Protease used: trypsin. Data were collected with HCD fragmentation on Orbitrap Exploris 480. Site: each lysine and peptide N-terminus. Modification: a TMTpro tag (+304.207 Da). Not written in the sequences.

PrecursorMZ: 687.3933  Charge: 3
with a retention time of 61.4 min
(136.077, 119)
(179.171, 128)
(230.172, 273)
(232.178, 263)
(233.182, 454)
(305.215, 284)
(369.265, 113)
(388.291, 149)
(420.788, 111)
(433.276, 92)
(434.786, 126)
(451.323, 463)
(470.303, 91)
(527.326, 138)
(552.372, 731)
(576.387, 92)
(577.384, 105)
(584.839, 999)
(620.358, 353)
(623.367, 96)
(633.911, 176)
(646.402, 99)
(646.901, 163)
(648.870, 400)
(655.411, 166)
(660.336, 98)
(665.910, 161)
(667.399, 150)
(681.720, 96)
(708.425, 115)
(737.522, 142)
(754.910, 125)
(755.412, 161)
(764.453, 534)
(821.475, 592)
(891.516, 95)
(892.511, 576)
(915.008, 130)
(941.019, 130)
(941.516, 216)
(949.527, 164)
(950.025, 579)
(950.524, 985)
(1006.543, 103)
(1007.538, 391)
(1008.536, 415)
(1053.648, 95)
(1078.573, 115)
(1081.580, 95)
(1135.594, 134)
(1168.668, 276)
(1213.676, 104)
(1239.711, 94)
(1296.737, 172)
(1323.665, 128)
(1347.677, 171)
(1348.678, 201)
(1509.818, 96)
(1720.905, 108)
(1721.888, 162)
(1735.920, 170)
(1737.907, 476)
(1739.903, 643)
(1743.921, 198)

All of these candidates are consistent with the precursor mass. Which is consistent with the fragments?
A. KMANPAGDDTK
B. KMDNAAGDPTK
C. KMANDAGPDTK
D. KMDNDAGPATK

KMANDAGPDTK, labeled C.

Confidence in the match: fairly confident
Peak assignments: y1+ +K at 451.323 | y2+ +T at 552.372 | y3+ +D at 667.399 | y4+ +P at 764.453 | y5+ +G at 821.475 | y6+ +A at 892.511 | y7+ +D at 1007.538 | y10+ +MAN at 1323.665 | b1+ +K at 737.522 | b1++ at 369.265 | b2++ +M at 434.786 | b3++ +A at 470.303 | b4+ +N at 1053.648 | b4++ at 527.326 | b5+ +D at 1168.668 | b5++ at 584.839 | b6+ +A at 1239.711 | b6++ at 620.358 | b7+ +G at 1296.737 | b7++ at 648.870 | b9++ +PD at 754.910 | prec-NH3+++ at 681.720 | cleaved tag at 305.215 | b9++ 13C at 755.412 | y7+ 13C at 1008.536